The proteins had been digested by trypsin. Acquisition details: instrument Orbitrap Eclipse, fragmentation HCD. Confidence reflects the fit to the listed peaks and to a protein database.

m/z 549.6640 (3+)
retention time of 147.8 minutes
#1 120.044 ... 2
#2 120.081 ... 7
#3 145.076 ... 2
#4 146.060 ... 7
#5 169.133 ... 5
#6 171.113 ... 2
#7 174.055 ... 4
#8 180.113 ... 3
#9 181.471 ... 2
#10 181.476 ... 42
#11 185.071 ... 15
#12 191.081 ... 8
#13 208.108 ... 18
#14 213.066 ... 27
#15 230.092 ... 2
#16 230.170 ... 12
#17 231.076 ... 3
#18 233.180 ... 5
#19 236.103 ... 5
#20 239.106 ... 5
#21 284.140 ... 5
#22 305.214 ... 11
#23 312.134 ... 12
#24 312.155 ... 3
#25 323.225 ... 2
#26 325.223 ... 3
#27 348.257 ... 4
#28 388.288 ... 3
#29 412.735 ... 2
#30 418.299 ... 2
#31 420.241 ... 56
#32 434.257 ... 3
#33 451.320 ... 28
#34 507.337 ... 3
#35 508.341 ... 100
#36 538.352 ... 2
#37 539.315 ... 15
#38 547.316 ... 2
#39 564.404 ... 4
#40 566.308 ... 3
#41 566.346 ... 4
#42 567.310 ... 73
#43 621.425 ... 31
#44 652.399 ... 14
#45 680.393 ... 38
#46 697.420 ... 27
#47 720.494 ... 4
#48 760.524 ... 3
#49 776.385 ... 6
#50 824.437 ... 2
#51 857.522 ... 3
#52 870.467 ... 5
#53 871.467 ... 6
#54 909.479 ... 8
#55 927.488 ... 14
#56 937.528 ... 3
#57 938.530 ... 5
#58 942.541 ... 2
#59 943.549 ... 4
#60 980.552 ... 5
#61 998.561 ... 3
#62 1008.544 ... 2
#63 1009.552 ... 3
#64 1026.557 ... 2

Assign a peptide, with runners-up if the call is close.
{"[TMTpro]-DFIW[Trp->Kynurenin]GVIGK[TMTpro]": "90%"}

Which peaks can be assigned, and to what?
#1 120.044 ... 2 n/a
#2 120.081 ... 7 imm(F)
#3 145.076 ... 2 n/a
#4 146.060 ... 7 n/a
#5 169.133 ... 5 n/a
#6 171.113 ... 2 int IG
#7 174.055 ... 4 n/a
#8 180.113 ... 3 n/a
#9 181.471 ... 2 n/a
#10 181.476 ... 42 n/a
#11 185.071 ... 15 n/a
#12 191.081 ... 8 n/a
#13 208.108 ... 18 n/a
#14 213.066 ... 27 n/a
#15 230.092 ... 2 n/a
#16 230.170 ... 12 n/a
#17 231.076 ... 3 n/a
#18 233.180 ... 5 n/a
#19 236.103 ... 5 n/a
#20 239.106 ... 5 n/a
#21 284.140 ... 5 n/a
#22 305.214 ... 11 cleaved tag
#23 312.134 ... 12 n/a
#24 312.155 ... 3 n/a
#25 323.225 ... 2 n/a
#26 325.223 ... 3 n/a
#27 348.257 ... 4 n/a
#28 388.288 ... 3 n/a
#29 412.735 ... 2 n/a
#30 418.299 ... 2 n/a
#31 420.241 ... 56 b1
#32 434.257 ... 3 n/a
#33 451.320 ... 28 y1
#34 507.337 ... 3 n/a
#35 508.341 ... 100 y2
#36 538.352 ... 2 n/a
#37 539.315 ... 15 a2
#38 547.316 ... 2 n/a
#39 564.404 ... 4 n/a
#40 566.308 ... 3 n/a
#41 566.346 ... 4 n/a
#42 567.310 ... 73 b2
#43 621.425 ... 31 y3
#44 652.399 ... 14 a3
#45 680.393 ... 38 b3
#46 697.420 ... 27 n/a
#47 720.494 ... 4 y4
#48 760.524 ... 3 n/a
#49 776.385 ... 6 n/a
#50 824.437 ... 2 n/a
#51 857.522 ... 3 n/a
#52 870.467 ... 5 b4
#53 871.467 ... 6 b4 isotope
#54 909.479 ... 8 b5-H2O
#55 927.488 ... 14 b5
#56 937.528 ... 3 n/a
#57 938.530 ... 5 n/a
#58 942.541 ... 2 n/a
#59 943.549 ... 4 n/a
#60 980.552 ... 5 n/a
#61 998.561 ... 3 a6
#62 1008.544 ... 2 b6-H2O
#63 1009.552 ... 3 b6-H2O isotope
#64 1026.557 ... 2 b6

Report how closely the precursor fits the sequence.
Using the theoretical m/z of 549.6636, one obtains an error of +0.8 ppm.

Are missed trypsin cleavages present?
None present.